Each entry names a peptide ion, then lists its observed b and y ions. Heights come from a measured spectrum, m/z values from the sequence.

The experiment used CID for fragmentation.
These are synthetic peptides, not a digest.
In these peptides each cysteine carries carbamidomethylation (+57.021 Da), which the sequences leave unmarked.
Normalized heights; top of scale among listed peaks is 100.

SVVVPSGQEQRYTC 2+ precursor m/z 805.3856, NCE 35
280.10=3[y2] 286.18=18[b3]
385.24=14[b4] 443.16=2[y3]
599.26=4[y4] 613.27=89[y10^2]
662.80=52[y11^2] 665.84=2[b12^2]
712.34=15[y12^2] 716.36=27[b13^2]
727.32=4[y5] 754.41=1[b8]
856.36=3[y6] 883.45=2[b9]
984.42=1[y7] 1011.51=3[b10]
1041.44=4[y8] 1128.47=4[y9]
1167.61=5[b11] 1225.53=100[y10]
1324.59=6[y11] 1330.68=7[b12]
1431.72=6[b13]

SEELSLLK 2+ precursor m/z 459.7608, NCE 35
147.11=4[y1] 217.08=37[b2]
260.20=6[y2] 346.12=14[b3]
373.28=4[y3] 416.24=4[y7^2]
546.24=2[b5] 573.40=24[y5]
659.32=2[b6] 702.44=100[y6]
772.41=4[b7]

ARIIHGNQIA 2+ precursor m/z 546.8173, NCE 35
341.23=1[b3] 381.72=4[b7^2]
445.75=100[b8^2] 454.31=14[b4]
502.26=57[y5] 511.30=5[y9^2]
591.37=21[b5] 639.32=15[y6]
648.39=5[b6] 752.40=1[y7]
762.44=5[b7] 865.49=1[y8]
890.50=3[b8]

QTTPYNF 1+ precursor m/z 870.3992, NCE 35
280.13=4[y2] 443.19=2[y3]
540.25=100[y4] 591.28=4[b5]
641.29=17[y5] 705.32=9[b6]

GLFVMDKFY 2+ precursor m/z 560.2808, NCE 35
171.11=2[b2] 182.08=36[y1]
318.18=28[b3] 329.15=15[y2]
417.25=24[b4] 457.24=5[y3]
469.74=8[b8^2] 475.23=43[y7^2]
531.77=6[y8^2] 548.29=15[b5]
572.27=21[y4] 663.32=5[b6]
703.31=67[y5] 791.41=22[b7]
802.38=31[y6] 938.48=100[b8]
949.45=16[y7]

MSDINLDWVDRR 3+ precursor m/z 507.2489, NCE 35
166.11=2[y2^2] 219.08=3[b2]
331.22=2[y2] 334.11=1[b3]
366.20=4[y5^2] 480.26=2[y7^2]
593.82=9[y9^2] 651.33=27[y10^2]
694.85=100[y11^2]

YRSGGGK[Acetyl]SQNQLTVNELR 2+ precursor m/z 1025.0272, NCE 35
288.20=13[y2] 320.17=10[b2]
407.20=5[b3] 417.25=8[y3]
464.23=5[b4] 482.24=2[b9^2]
521.25=6[b5] 531.29=44[y4]
539.26=7[b10^2] 543.80=4[y9^2]
578.27=10[b6] 603.29=2[b11^2]
630.36=34[y5] 651.34=6[y11^2]
659.83=2[b12^2] 710.35=3[b13^2]
731.40=78[y6] 736.40=3[y12^2]
748.37=25[b7] 793.42=1[y14^2]
816.91=14[b15^2] 821.93=1[y15^2]
835.41=11[b8] 844.49=45[y7]
865.45=5[y16^2] 881.43=12[b16^2]
937.97=6[b17^2] 943.50=13[y17^2]
963.46=28[b9] 972.55=43[y8]
1077.51=31[b10] 1086.59=43[y9]
1205.57=33[b11] 1214.65=27[y10]
1301.68=67[y11] 1318.65=51[b12]
1419.70=20[b13] 1471.79=8[y12]
1518.77=39[b14] 1528.81=10[y13]
1585.83=6[y14] 1632.81=16[b15]
1642.85=17[y15] 1729.88=41[y16]
1761.85=100[b16] 1874.94=32[b17]

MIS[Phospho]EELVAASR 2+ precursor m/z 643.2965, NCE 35
245.13=15[b2] 262.15=19[y2]
308.69=1[y6^2] 333.19=28[y3]
373.21=3[y7^2] 404.23=100[y4]
412.13=8[b3] 437.74=2[y8^2]
503.29=57[y5] 521.23=10[y9^2]
541.17=10[b4] 577.78=19[y10^2]
616.38=87[y6] 670.22=45[b5]
745.42=21[y7] 783.30=14[b6]
874.46=12[y8] 882.37=19[b7]
953.40=9[b8] 1024.44=8[b9]
1041.46=42[y9] 1111.47=3[b10]
1154.55=2[y10]

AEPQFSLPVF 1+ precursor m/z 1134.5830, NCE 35
362.21=1[y3] 475.29=3[y4]
573.27=14[b5] 660.30=3[b6]
709.39=2[y6] 773.38=100[b7]
870.44=2[b8] 934.50=36[y8]
969.50=23[b9]